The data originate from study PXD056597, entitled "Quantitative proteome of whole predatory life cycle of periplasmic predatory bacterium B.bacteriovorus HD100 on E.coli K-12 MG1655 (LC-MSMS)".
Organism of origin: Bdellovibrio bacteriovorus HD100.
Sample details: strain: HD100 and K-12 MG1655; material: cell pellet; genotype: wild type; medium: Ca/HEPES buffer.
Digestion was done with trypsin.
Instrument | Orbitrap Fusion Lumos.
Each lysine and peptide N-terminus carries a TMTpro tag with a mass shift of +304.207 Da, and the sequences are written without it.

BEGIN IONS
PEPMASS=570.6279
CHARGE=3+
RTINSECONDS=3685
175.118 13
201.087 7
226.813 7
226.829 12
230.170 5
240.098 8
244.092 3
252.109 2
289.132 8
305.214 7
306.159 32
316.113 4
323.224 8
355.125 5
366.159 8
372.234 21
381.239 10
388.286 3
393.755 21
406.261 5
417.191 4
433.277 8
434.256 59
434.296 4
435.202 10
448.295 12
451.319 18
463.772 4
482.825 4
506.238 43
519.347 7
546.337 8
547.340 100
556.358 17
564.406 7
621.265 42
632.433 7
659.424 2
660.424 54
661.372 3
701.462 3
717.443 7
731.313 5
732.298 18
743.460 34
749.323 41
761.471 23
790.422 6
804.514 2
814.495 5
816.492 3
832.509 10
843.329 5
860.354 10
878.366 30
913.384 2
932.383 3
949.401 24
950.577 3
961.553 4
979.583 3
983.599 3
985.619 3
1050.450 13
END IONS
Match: ELLTAEQDAEMR
Probability correct: 99%
Alternative assignments: n/a
PTMs: only the fixed ones
Error: -0.4 ppm
Backbone bonds with an ion: 11 of 11
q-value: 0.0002
From protein: Peptide chain release factor 1 (prfA, Q6MRK9)
Protein's organism: Bdellovibrio bacteriovorus
Observed mass: 1708.862 Da
Residues whose order the peaks leave open: none
Fragment assignments:
ion	m/z
y1 +R	175.12
y2 +M	306.16
y3 +E	435.20
y4 +A	506.24
y5 +D	621.27
y6 +Q	749.32
y7 +E	878.37
y8 +A	949.40
y9 +T	1050.45
b1 +E	434.26
b2 +L	547.34
b3 +L	660.42
b4 +T	761.47
b5 +A	832.51
b6 +E	961.55
y2-NH3	289.13
y3-H2O	417.19
y6-H2O	731.31
y6-NH3	732.30
y6-H2O++	366.16
y7-H2O	860.35
y8-NH3	932.38
b4-H2O	743.46
b5-H2O	814.50
a1	406.26
a2	519.35
a3	632.43
a5	804.51
int AE	201.09
int QD	244.09
int DAE	316.11
intact tag	305.21